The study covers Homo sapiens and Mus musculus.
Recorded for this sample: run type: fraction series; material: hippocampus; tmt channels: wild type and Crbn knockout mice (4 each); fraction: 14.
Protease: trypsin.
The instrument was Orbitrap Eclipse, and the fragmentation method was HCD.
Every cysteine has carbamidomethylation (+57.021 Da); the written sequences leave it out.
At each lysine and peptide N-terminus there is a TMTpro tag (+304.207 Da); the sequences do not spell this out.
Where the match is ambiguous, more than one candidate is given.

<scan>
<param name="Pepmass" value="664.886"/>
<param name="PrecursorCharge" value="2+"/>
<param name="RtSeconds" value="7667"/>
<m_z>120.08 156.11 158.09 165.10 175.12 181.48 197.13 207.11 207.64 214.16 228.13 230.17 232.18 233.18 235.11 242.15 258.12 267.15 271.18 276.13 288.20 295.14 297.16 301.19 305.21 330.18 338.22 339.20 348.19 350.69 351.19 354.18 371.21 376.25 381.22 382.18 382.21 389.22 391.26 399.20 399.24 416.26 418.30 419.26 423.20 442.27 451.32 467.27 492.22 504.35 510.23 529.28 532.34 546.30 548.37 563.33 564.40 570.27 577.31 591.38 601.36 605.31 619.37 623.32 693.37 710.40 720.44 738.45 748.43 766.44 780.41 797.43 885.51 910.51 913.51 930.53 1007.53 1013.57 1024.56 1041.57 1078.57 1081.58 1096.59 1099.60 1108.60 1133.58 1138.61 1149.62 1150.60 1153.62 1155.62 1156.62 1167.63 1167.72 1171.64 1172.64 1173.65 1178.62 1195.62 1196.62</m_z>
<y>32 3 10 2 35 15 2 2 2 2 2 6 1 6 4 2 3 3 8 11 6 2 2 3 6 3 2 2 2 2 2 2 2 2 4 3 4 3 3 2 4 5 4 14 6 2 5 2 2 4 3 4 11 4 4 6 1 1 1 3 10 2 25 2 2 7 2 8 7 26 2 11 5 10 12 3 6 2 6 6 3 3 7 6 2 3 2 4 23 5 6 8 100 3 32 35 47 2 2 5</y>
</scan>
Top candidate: NLSFFQLR (0.99)
Calculated mass: 1327.7573 Da | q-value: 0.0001 | Source protein: Inhibitor of nuclear factor kappa-B kinase subunit beta (Ikbkb, O88351) | Protein positions: 420-427 | Protein's organism: Mus musculus | Precursor neutral mass: 1327.757 Da
Identified fragments: 175.12 y1; 120.08 immonium F; 766.44 b4; 619.37 b3; 419.26 b1; 913.51 b5; 797.43 y6; 532.34 b2; 158.09 y1-NH3; 910.51 y7; 601.36 b3-H2O; 738.45 a4; 271.18 y2-NH3; 710.40 y5; 748.43 b4-H2O; 1041.57 b6; 288.20 y2; 423.20 int(FFQ); 305.21 whole tag; 563.33 y4; 416.26 y3; 885.51 a5; 399.24 y3-NH3; 546.30 y4-NH3; 504.35 a2; 382.18 int(SFF); 510.23 int(SFFQ); 389.22 int(FQL); 591.38 a3; 330.18 int(LSF-H2O); 391.26 a1; 693.37 y5-NH3; 780.41 y6-NH3; 348.19 int(LSF); 1013.57 a6